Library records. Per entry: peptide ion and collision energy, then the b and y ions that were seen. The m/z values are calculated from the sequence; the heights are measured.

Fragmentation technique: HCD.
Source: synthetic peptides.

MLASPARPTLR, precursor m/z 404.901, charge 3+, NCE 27
175.119 5 y1
245.132 6 b2
405.751 7 y7++
449.267 12 y8++
484.785 100 y9++
486.303 3 y4
541.327 52 y10++

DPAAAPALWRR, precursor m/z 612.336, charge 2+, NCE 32
175.119 4 y1
213.087 1 b2
284.124 4 b3
355.161 4 b4
399.740 3 y6++
426.198 3 b5
435.259 2 y7++
470.777 1 y8++
506.296 2 y9++
554.822 100 y10++
798.473 6 y6
869.510 2 y7
940.548 2 y8

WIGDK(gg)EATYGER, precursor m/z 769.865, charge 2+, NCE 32
175.119 9 y1
300.171 8 b2
361.183 10 y3
524.246 10 y4
534.259 5 y8++
620.284 7 y10++
625.294 18 y5
676.826 13 y11++
696.331 35 y6
825.374 34 y7
1067.512 20 y8
1182.539 15 y9
1239.560 100 y10
1352.644 8 y11

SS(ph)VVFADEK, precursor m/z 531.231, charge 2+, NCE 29
147.113 12 y1
255.038 6 b2
276.155 33 y2
354.106 2 b3
354.682 3 y6++
391.182 10 y3
453.174 1 b4
462.219 24 y4
609.288 100 y5
708.356 90 y6
807.425 10 y7

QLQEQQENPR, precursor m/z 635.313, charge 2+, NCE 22
175.119 3 y1
242.150 28 b2
272.172 100 y2
370.208 12 b3
386.215 41 y3
450.712 3 y7++
499.251 13 b4
514.741 30 y8++
515.257 44 y4
571.283 10 y9++
627.310 39 b5
643.316 48 y5
755.368 6 b6
771.374 35 y6
884.411 8 b7
900.417 46 y7
998.454 15 b8
1028.476 48 y8
1095.506 1 b9
1141.560 2 y9

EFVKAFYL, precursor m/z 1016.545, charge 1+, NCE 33
277.118 100 b2
295.165 6 y2
376.187 31 b3
504.282 18 b4
575.319 87 b5
641.366 36 y5
722.387 42 b6
740.434 6 y6
885.451 13 b7

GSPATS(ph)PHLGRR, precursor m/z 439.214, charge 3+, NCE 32
145.061 20 b2
175.119 23 y1
194.624 2 y3++
242.114 2 b3
251.166 1 y4++
319.696 5 y5++
368.222 100 y6++
388.242 8 y3
451.721 3 y7++
501.326 6 y4
502.245 9 y8++
586.290 9 y10++
735.437 7 y6

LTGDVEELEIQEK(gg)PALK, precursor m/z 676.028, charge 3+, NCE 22
147.113 15 y1
215.139 96 b2
260.197 6 y2
272.160 1 b3
331.234 2 y3
335.716 2 y5++
387.187 13 b4
400.237 3 y6++
428.287 65 y4
464.267 11 y7++
486.256 10 b5
520.809 17 y8++
585.330 5 y9++
615.298 6 b6
641.872 7 y10++
706.393 8 y11++
744.341 11 b7
770.914 20 y12++
799.467 30 y6
799.899 2 b13++
820.449 10 y13++
857.425 8 b8
877.962 6 y14++
883.944 1 b15++
906.473 100 y15++
927.526 32 y7
940.486 2 b16++
956.997 39 y16++
986.468 19 b9
1040.610 13 y8
1099.552 3 b10
1169.652 9 y9
1282.737 3 y10
1411.779 2 y11

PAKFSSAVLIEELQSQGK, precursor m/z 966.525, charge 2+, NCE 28
147.113 5 y1
169.097 16 b2
204.134 18 y2
297.192 50 b3
332.193 16 y3
419.225 48 y4
444.261 60 b4
531.293 19 b5
547.283 26 y5
618.325 11 b6
660.367 29 y6
689.362 41 b7
788.430 72 b8
789.410 46 y7
800.933 3 b15++
864.962 5 b16++
882.481 55 y16++
901.514 44 b9
917.999 11 y17++
918.453 73 y8
1014.598 35 b10
1031.537 64 y9
1143.641 12 b11
1144.621 100 y10
1243.689 51 y11
1272.683 10 b12
1314.726 27 y12
1385.767 10 b13
1401.758 36 y13
1488.790 64 y14
1513.826 10 b14
1600.858 4 b15
1635.859 49 y15
1728.917 4 b16

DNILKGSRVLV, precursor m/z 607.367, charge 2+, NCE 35
118.086 1 y1
230.077 100 b2
231.170 2 y2
343.161 38 b3
379.748 8 y7++
436.290 6 y8++
442.751 8 b8++
456.245 3 b4
486.340 1 y4
492.285 3 b9++
492.832 4 y9++
548.827 4 b10++
549.853 7 y10++
573.372 4 y5
630.393 67 y6
758.488 62 y7
871.572 49 y8
984.656 4 y9

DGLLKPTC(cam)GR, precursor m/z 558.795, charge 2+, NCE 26
286.140 46 b3
359.687 10 y6++
399.224 13 b4
416.229 7 y7++
472.771 4 y8++
493.219 1 y4
501.282 35 y9++
590.271 100 y5
718.366 26 y6
831.451 11 y7

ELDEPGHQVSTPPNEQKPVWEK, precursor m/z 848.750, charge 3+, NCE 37
147.113 36 y1
243.134 7 b2
276.155 23 y2
358.161 9 b3
462.235 46 y3
503.235 6 b9++
561.303 9 y4
627.828 19 y10++
658.356 100 y5
676.354 64 y11++
778.337 20 b7
786.451 21 y6
906.395 24 b8
914.509 9 y7
1005.464 21 b9
1043.552 11 y8
1092.496 8 b10
1193.543 10 b11
1254.648 27 y10
1351.700 18 y11

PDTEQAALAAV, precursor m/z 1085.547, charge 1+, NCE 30
213.087 16 b2
314.135 36 b3
443.177 53 b4
571.236 60 b5
642.273 67 b6
713.310 100 b7
826.394 39 b8
897.431 38 b9
968.468 8 b10

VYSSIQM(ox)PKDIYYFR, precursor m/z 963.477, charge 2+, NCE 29
175.119 14 y1
263.139 23 b2
322.187 7 y2
350.171 7 b3
437.203 7 b4
485.251 9 y3
550.287 7 b5
551.290 5 y8++
624.808 7 y9++
648.314 21 y4
678.346 7 b6
688.837 9 y10++
745.379 7 y11++
761.398 40 y5
788.895 14 y12++
825.381 7 b7
832.411 30 y13++
876.425 16 y6
913.943 12 y14++
1004.520 5 y7
1101.573 100 y8
1165.556 7 b10
1248.608 16 y9
1278.640 2 b11
1376.667 14 y10
1489.751 5 y11
1663.815 2 y13